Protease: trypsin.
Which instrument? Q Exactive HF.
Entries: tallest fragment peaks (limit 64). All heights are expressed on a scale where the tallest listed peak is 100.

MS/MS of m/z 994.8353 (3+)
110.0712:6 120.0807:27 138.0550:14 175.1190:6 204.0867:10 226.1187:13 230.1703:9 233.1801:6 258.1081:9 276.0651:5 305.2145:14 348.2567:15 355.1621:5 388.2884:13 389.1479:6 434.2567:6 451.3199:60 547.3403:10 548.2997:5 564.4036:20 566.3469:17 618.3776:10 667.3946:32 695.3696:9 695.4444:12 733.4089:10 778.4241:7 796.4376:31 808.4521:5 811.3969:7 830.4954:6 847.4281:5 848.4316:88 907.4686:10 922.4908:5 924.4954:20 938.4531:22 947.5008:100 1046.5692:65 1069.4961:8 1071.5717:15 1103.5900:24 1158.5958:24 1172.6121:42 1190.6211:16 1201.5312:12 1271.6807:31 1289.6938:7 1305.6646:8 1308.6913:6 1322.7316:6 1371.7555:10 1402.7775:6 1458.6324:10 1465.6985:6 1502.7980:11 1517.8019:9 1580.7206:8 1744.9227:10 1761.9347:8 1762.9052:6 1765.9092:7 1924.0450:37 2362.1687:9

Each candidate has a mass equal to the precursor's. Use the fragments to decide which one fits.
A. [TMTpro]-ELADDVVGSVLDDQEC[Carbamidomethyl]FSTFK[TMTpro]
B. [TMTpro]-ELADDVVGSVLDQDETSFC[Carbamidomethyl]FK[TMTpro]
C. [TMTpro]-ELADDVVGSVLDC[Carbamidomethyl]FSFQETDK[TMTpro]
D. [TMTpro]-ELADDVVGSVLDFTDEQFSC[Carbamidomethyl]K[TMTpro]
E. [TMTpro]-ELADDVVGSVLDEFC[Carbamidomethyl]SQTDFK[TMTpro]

The answer is [TMTpro]-ELADDVVGSVLDC[Carbamidomethyl]FSFQETDK[TMTpro], option C. The b and y ions that match come to 15 for A, 15 for B, 22 for C, 16 for D and 15 for E.

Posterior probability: 99%
Fragment matches: {"imm(F)": 120.08, "internal QE": 258.11, "internal DC[Carbamidomethyl]": 276.07, "cleaved tag": 305.21, "internal LDC[Carbamidomethyl]": 389.15, "b1": 434.26, "y1": 451.32, "b2": 547.34, "y2": 566.35, "b3": 618.38, "y3": 667.39, "b4": 733.41, "y4-H2O": 778.42, "y4": 796.44, "b5": 848.43, "y5-NH3": 907.47, "y5": 924.50, "b6": 947.50, "b7": 1046.57, "y6": 1071.57, "b8": 1103.59, "y7": 1158.60, "b9-H2O": 1172.61, "b9": 1190.62, "b10-H2O": 1271.68, "b10": 1289.69, "y8": 1305.66, "b11": 1402.78, "y9": 1465.70, "b12": 1517.80, "y10": 1580.72}